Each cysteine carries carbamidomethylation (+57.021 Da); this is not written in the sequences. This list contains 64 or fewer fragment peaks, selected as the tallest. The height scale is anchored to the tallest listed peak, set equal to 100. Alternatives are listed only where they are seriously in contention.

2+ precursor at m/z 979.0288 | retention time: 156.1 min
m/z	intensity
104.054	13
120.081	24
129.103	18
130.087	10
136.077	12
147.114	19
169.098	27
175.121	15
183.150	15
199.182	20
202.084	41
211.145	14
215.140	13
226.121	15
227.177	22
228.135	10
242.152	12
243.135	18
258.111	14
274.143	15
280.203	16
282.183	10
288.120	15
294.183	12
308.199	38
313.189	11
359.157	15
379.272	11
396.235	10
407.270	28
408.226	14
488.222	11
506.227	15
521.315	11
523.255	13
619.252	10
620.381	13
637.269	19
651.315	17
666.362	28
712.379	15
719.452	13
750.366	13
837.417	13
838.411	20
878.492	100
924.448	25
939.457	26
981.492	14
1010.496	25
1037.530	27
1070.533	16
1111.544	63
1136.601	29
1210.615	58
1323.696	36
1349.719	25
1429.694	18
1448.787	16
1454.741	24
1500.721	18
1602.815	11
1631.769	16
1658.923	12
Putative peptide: SNPPIVNVVISSVQDNFK - very high
Modified residues: none | Theoretical neutral mass: 1956.0316 Da | Precursor mass error: +5.8 ppm | Share of listed intensity explained: 44% | From protein: Uncharacterized protein (CAALFM_C700350CA, A0A1D8PQJ8) | Measured neutral mass: 1956.043 Da | Order taken from the database: S1-N2, P4-I5, N7-V8, S12-V13
Explained peaks: [(147.114, "y(1) +K"), (294.183, "y(2) +F"), (408.226, "y(3) +N"), (523.255, "y(4) +D"), (651.315, "y(5) +Q"), (837.417, "y(7) +SV"), (924.448, "y(8) +S"), (1037.530, "y(9) +I"), (1136.601, "y(10) +V"), (1349.719, "y(12) +NV"), (1448.787, "y(13) +V"), (1658.923, "y(15) +PI"), (878.492, "y(16)++ +P"), (202.084, "b(2) +SN"), (129.103, "y(1)-H2O"), (130.087, "y(1)-NH3"), (506.227, "y(4)-NH3"), (666.362, "y(12)-H2O++"), (274.143, "int. SSV"), (308.199, "int. PPI"), (313.189, "int. VNV"), (407.270, "int. PPIV"), (521.315, "int. PPIVN"), (620.381, "int. PPIVNV"), (120.081, "Imm-F")]

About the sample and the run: The sample was obtained from Candida albicans. The sample: material: isolated mitochondria; extract: FASP trypsin digest. The proteins had been digested by trypsin. The instrument was LTQ Orbitrap Elite, and the fragmentation method was HCD.